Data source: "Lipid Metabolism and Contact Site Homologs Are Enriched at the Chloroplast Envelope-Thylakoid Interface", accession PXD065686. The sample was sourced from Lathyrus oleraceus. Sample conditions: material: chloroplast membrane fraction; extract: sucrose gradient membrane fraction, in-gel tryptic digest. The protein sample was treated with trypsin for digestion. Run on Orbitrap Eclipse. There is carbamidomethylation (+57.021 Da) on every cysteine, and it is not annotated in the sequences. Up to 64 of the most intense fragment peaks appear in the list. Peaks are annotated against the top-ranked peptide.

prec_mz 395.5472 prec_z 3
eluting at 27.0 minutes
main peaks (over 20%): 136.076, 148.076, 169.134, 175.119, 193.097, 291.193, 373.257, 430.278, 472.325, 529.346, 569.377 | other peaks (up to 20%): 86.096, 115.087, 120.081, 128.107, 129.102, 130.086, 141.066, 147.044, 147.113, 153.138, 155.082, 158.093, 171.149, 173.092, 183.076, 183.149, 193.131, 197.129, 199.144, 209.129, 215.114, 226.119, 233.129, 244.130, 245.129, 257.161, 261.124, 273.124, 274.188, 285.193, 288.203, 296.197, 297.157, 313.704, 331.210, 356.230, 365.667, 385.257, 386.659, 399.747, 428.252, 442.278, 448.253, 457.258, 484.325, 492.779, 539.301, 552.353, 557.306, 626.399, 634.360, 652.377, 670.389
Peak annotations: y1 +R at 175.119; y2 +L at 288.203; y3 +P at 385.257; y3++ at 193.131; y4 +G at 442.278; y5 +D at 557.306; y6 +L at 670.389; y7++ +K at 399.747; y8++ +D at 457.258; y9++ +A at 492.779; y1-NH3 at 158.093; y6-H2O at 652.377; y8-H2O++ at 448.253; b2-H2O at 183.076; a2 at 173.092; a3 at 244.130; immonium L/I at 86.096
Call: EAADKLDGPLR
Certainty: strong
Precursor error: +0.1 ppm
Bond coverage: 9 of 10
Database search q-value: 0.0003
Source protein: magnesium-protoporphyrin IX monomethyl ester (oxidative) cyclase (KIW84_032779, A0A9D4XUV2)
Position in protein: 114-124
Organism: Pisum sativum
Observed mass: 1183.620 Da
Order not fixed by the main ion series: E1-A2